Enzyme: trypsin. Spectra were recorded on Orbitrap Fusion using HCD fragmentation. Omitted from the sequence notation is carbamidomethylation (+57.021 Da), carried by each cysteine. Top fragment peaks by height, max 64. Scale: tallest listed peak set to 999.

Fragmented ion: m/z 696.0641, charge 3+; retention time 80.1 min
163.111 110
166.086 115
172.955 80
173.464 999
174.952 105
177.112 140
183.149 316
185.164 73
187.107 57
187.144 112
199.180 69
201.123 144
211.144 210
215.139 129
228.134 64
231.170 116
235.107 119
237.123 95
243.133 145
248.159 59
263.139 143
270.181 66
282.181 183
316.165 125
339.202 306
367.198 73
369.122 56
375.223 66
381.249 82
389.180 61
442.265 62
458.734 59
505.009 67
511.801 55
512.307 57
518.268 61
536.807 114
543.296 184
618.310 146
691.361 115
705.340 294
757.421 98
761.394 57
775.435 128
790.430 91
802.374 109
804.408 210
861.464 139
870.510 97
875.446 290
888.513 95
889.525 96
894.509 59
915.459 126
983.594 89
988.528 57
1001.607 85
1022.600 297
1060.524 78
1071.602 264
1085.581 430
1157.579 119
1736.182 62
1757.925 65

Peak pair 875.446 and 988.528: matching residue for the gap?
A difference of 113.082 is observed; it matches leucine or isoleucine (L/I), residue mass 113.084.

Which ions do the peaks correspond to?
375.223: y(3), 618.310: y(6), 705.340: y(7), 804.408: y(8), 875.446: y(9), 988.528: y(10), 1085.581: y(11), 543.296: y(11) 2+, 235.107: b(2), 775.435: b(8), 888.513: b(9), 1001.607: b(10), 316.165: b(3)-H2O, 757.421: b(8)-H2O, 870.510: b(9)-H2O, 983.594: b(10)-H2O, 228.134: internal AVG, 270.181: internal VGL, 282.181: internal PIA, 381.249: internal GLLP

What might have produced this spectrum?
#1 FSVLTAVGLLPIAVSGADIDK, 99%

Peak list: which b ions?
b2, b8, b9 and b10.

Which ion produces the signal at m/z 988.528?
m/z 988.528 represents y(10), namely the last 10 residues (IAVSGADIDK), charge 1+.